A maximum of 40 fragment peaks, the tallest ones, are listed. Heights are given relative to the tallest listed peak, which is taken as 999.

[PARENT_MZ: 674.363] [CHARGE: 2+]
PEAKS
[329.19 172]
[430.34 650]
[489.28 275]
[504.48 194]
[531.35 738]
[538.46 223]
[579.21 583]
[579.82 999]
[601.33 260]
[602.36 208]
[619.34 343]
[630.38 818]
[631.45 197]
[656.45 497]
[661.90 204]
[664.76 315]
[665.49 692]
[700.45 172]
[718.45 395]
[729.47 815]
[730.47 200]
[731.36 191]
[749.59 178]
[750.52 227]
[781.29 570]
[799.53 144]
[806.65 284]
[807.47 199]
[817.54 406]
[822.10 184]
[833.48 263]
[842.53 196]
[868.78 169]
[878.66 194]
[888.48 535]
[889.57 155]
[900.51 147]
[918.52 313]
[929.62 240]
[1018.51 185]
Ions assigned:
430.34 → y4
531.35 → y5
630.38 → y6
729.47 → y7
842.53 → y8
929.62 → y9
619.34 → b6
718.45 → b7
817.54 → b8
918.52 → b9
601.33 → b6-H2O
700.45 → b7-H2O
799.53 → b8-H2O
900.51 → b9-H2O
665.49 → precursor-H2O²⁺
631.45 → y6 M+1
730.47 → y7 M+1
First choice: TGMESLVVTPVSK
Conf.: 99%
Molecular formula: C58H102N14O20S; Theoretical neutral mass: 1346.7116 Da; Bonds covered: 6 of 12; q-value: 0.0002; Protein match: RNA helicase (CHLRE_07g349100v5, A0A2K3DL77); Location: 818-830; Species: Chlamydomonas reinhardtii; Order not fixed by the main ion series: T1-E4, P10-K13

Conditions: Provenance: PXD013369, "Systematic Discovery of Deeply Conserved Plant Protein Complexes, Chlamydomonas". Material from Chlamydomonas reinhardtii was analysed. Conditions of this sample: run type: fraction series; strain: UTEX 2337 (cell wall-less); material: whole cells; extract: nuclear extract (CelLytic PN kit); method: size exclusion fractionation (BioSep-SEC-s4000), Orbitrap Fusion; fraction: 27. Protease: trypsin. MS2 resolution: low (0.5 m/z tolerance).